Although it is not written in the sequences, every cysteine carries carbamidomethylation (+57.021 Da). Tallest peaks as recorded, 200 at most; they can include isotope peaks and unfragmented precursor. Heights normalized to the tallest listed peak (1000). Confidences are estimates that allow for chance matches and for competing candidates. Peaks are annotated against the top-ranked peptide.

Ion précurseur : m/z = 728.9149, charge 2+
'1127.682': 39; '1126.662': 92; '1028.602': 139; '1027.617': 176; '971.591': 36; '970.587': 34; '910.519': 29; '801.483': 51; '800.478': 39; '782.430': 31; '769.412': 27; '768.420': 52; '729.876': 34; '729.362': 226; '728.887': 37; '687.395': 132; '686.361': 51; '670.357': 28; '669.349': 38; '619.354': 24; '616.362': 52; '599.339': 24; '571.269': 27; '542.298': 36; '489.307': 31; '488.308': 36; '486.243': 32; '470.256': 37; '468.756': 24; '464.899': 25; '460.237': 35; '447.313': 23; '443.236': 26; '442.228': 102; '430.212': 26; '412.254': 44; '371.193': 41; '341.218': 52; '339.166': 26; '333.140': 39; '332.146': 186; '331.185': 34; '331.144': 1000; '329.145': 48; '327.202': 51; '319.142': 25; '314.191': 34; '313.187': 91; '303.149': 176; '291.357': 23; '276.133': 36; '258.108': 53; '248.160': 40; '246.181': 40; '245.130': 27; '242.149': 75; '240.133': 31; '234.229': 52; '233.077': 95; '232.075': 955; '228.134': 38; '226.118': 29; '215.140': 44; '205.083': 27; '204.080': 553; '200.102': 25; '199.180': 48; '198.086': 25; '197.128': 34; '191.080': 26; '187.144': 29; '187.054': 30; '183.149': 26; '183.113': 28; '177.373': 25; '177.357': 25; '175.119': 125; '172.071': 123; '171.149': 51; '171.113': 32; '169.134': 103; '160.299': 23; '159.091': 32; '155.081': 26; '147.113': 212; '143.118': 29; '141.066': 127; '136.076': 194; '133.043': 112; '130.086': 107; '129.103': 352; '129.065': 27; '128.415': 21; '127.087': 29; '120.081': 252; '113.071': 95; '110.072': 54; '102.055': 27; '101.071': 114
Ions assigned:
- 101.071: Imm-Q
- 102.055: Imm-E
- 129.103: y1-H2O
- 130.086: y1-NH3
- 133.043: a1
- 143.118: internal AV-CO
- 147.113: y1
- 171.113: internal AV
- 200.102: internal AQ
- 204.080: a2
- 205.083: a2 isotope
- 228.134: internal GGI
- 232.075: b2
- 233.077: b2 isotope
- 246.181: y2
- 258.108: internal QE
- 303.149: a3
- 313.187: internal LAQ
- 314.191: internal LAQ isotope
- 327.202: internal AVVG
- 329.145: internal AQE
- 331.144: b3
- 332.146: b3 isotope
- 341.218: internal GGIL
- 371.193: internal QEI
- 430.212: b4
- 442.228: internal LAQE
- 488.308: y4
- 599.339: y5-NH3
- 616.362: y5
- 687.395: y6
- 800.478: y7
- 970.587: y9
- 971.591: y9 isotope
- 1027.617: y10
- 1126.662: y11
Ranked matches:
- CAVVGGILAQEIVK - very strong, 99%
Formula: C64H113N17O19S; Intensity explained: 62%; Bond coverage: 10 of 13; Protein: SUMO-activating enzyme subunit 1 (SAE1, Q9UBE0); Protein's organism: Homo sapiens; Stretches of unproven order: C1-A2, G6-I7, E11-I12

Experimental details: Taxonomy: Homo sapiens. Sample details: material: lung tissue; clinical group: lung squamous cell carcinoma tumor; method: label-free LC-MS/MS, Q Exactive, basic reversed-phase fractionation; fraction: bRPLC fraction 03. Fragmentation by HCD.